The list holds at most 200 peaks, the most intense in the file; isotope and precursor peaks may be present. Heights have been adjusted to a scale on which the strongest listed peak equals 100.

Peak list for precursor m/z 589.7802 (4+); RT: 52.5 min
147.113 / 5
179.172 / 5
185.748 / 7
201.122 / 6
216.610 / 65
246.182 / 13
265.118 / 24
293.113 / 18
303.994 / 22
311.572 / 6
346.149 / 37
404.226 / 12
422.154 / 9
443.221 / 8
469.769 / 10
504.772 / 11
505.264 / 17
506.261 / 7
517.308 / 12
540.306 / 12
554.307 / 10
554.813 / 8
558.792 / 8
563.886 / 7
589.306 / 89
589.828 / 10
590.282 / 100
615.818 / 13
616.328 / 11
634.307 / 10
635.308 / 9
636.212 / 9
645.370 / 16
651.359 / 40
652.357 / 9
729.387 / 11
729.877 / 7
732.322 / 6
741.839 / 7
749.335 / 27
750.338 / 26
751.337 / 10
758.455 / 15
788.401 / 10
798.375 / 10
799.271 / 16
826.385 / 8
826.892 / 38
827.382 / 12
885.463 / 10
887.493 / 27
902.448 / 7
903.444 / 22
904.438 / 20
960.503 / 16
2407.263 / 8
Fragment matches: 554.307: y4, 651.359: y5 +P, 788.401: y6 +H, 960.503: y8 +TA, 558.792: y10++ +GV, 615.818: y11++ +N, 729.387: y13++ +NI, 636.212: b5, 799.271: b6 +Y, 652.357: y5 M+1
Best candidate: VDM[Oxidation]C[Carbamidomethyl]NYVNINGVTAHPHIER via the M+1 peak
P(correct): 0.90
Modifications: oxidation on M3 and carbamidomethylation on C4
Intensity explained: 15%
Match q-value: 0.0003
Source protein: Retinoid isomerohydrolase (rpe65a, Q6PBW5)
Taxon: Danio rerio
Precursor neutral mass: 2355.092 Da (M+1 peak)
Order not fixed by the main ion series: V1-N5, N8-I9, G11-V12, T13-A14, H17-R20

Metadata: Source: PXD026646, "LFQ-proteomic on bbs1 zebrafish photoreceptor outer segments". Sample origin: Danio rerio. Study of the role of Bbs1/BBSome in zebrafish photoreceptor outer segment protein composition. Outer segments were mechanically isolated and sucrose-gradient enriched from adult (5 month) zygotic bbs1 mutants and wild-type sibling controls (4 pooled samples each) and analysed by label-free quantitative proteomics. Recorded for this sample: material: photoreceptor outer segments (retina); genotype: bbs1 knockout; time: adult, 5 months; extract: sucrose gradient enriched outer segments. Proteins were cut into peptides with trypsin. Instrument and fragmentation method: Q Exactive HF, HCD.